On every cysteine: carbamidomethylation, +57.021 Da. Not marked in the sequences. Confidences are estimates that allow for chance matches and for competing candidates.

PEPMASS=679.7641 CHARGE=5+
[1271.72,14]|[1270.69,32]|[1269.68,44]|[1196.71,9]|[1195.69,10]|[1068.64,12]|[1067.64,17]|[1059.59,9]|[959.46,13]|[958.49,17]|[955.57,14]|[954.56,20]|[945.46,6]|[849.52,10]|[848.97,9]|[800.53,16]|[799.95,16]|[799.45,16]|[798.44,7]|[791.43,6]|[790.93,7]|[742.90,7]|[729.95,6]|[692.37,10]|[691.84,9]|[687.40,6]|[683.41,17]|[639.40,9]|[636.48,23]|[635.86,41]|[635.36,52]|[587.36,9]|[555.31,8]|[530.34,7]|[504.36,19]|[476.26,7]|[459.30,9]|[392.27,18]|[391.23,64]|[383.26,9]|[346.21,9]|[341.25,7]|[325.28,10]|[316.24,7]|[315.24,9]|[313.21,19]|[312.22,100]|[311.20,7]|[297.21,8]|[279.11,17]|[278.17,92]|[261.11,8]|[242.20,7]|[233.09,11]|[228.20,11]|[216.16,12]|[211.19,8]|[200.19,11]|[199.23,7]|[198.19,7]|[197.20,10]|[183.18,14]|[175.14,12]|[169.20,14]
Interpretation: YNILPVADGKAPFALQVNTLPLNFDKAGDHR
Confidence: 99%
Theoretical neutral mass: 3393.7834 Da; Precursor mass error: +0.2 ppm; Share of listed intensity explained: 50%; Bond coverage: 13 of 30; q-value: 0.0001; Taxon: Mus musculus; Observed mass: 3393.784 Da; Order not fixed by the main ion series: Y1-N2, P5-Q16, N18-L20, P21-L22, A27-D29
Peak labels:
| m/z | ion |
|---|---|
| 175.14 | y1 |
| 261.11 | b2-NH3 |
| 278.17 | b2 |
| 312.22 | y2 |
| 391.23 | b3 |
| 392.27 | b3+i |
| 476.26 | a4 |
| 504.36 | b4 |
| 530.34 | y9^2 |
| 555.31 | y5 |
| 635.36 | y11^2 |
| 683.41 | y6 |
| 798.44 | y7 |
| 799.45 | y14^2 |
| 848.97 | y15^2 |
| 945.46 | y8 |
| 1059.59 | y9 |
| 1269.68 | y11 |
| 1270.69 | y11+i |

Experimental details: Species: Mus musculus. Digestion of the proteins employed trypsin. MS2 resolution: low (0.5 m/z tolerance).